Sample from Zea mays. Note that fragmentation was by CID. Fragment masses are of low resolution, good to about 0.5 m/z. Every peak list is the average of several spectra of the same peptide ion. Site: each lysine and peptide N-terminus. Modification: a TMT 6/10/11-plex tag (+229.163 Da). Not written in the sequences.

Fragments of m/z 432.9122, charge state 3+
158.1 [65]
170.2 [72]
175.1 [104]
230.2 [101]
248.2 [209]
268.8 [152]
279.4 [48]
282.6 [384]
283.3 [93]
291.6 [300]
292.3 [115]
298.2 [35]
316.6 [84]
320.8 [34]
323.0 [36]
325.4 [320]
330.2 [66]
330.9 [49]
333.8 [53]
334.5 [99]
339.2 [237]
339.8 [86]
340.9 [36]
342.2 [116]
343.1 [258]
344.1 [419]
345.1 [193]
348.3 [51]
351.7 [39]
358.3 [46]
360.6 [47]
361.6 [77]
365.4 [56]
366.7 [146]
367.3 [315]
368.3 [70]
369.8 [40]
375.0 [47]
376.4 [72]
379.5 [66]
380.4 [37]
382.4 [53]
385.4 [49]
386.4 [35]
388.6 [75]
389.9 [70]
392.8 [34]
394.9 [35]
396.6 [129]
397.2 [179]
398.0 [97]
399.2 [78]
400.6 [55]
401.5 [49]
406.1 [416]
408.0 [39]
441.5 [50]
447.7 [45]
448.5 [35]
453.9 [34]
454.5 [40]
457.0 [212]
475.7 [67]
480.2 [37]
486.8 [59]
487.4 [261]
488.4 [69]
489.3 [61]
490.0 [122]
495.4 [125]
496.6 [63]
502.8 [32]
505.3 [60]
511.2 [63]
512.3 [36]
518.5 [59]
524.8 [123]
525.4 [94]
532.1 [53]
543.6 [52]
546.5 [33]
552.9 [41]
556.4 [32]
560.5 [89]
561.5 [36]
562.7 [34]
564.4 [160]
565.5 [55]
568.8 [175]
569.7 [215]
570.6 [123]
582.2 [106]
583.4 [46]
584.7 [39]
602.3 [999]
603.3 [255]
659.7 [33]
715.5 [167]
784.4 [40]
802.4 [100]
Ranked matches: {"HQSIDAQLR": "confident"}
Molecular formula: C52[13C]4H94N17[15N]O17
Backbone bonds with an ion: 6 of 8
Order taken from the database: A6-L8
Marked peaks:
  175.1 y1
  248.2 b2(2+)
  291.6 b3(2+)
  367.3 b1
  368.3 b1 iso1
  406.1 b5(2+)
  457.0 y8-H2O(2+)
  487.4 y4
  488.4 y4 iso1
  495.4 b2
  564.4 b3-H2O
  602.3 y5
  603.3 y5 iso1
  715.5 y6
  802.4 y7